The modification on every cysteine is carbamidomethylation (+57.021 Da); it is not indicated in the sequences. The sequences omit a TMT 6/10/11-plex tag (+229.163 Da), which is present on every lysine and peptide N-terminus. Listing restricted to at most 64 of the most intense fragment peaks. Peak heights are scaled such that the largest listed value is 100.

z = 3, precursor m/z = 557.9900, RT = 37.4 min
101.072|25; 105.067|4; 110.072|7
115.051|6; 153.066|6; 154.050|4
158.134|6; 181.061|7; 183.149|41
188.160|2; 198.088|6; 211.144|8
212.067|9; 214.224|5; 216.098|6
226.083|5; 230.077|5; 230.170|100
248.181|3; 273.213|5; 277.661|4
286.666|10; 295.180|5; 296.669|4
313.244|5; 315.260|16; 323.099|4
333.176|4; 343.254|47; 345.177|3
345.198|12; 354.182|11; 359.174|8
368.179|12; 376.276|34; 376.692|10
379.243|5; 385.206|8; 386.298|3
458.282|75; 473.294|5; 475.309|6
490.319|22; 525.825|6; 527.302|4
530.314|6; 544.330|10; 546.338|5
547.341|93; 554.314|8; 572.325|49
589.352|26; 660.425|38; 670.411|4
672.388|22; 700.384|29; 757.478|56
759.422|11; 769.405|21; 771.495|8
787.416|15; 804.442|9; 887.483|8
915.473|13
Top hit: IDNQSQPLGNK
How sure: almost certain, 99%
Modified residues: only the fixed ones
Molecular formula: C66[13C]8H124N18[15N]2O23
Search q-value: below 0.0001
Neutral mass: 1670.948 Da
Residues the ladder does not order: none
Peak identities: tag ion (230.170), y3 (547.341), b2 (458.282), y5 (757.478), b3 (572.325), b1 (343.254), int(PL-CO) (183.149), y4 (660.425), y1 (376.276), b4 (700.384), Imm-Q (101.072), a4 (672.388), y2 (490.319), b5-H2O (769.405), a1 (315.260), b5 (787.416), b6 (915.473), a5 (759.422), a3 (544.330), b3-H2O (554.314), a6 (887.483), int(PL) (211.144), int(QS-H2O) (198.088), y3-NH3 (530.314), int(QS) (216.098), y2-NH3 (473.294), y5^2+ (379.243), int(DN) (230.077)

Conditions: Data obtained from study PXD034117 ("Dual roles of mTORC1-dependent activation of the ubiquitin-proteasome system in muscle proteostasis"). Origin (species): Mus musculus. Sample conditions: material: skeletal muscle. Digestion: trypsin. MS used: Q Exactive HF.